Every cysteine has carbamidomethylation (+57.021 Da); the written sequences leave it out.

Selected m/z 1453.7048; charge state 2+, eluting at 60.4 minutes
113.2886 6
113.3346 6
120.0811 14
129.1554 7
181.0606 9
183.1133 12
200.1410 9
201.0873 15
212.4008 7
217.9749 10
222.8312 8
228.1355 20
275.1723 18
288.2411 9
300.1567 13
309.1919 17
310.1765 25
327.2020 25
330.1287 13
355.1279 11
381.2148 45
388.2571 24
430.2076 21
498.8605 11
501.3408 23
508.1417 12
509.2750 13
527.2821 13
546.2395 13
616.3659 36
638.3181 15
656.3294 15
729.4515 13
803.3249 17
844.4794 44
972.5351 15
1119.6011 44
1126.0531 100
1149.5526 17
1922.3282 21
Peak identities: 275.1723 y2 | 388.2571 y3 | 501.3408 y4 | 616.3659 y5 | 729.4515 y6 | 844.4794 y7 | 972.5351 y8 | 1119.6011 y9 | 1126.0531 y19++ | 228.1355 b2 | 327.2020 b3 | 527.2821 b5 | 656.3294 b6 | 309.1919 b3-H2O | 310.1765 b3-NH3 | 381.2148 b4-NH3 | 509.2750 b5-H2O | 638.3181 b6-H2O | 200.1410 a2 | 201.0873 internal AE | 300.1567 internal VAE | 330.1287 internal AEE | 430.2076 internal PGFQ | 120.0811 imm. F
ID: QVVAEEPGFQDEEESLFQDIDLLQK - 99%
Theoretical neutral mass: 2905.3869 Da | Precursor mass error: +2.8 ppm | Share of listed intensity explained: 77% | From protein: Meiotic recombination protein DMC1/LIM15 homolog (DMC1, Q14565) | Species: Homo sapiens | Precursor neutral mass: 2905.395 Da

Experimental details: In terms of species, the sample is from Homo sapiens. Acquired with HCD fragmentation.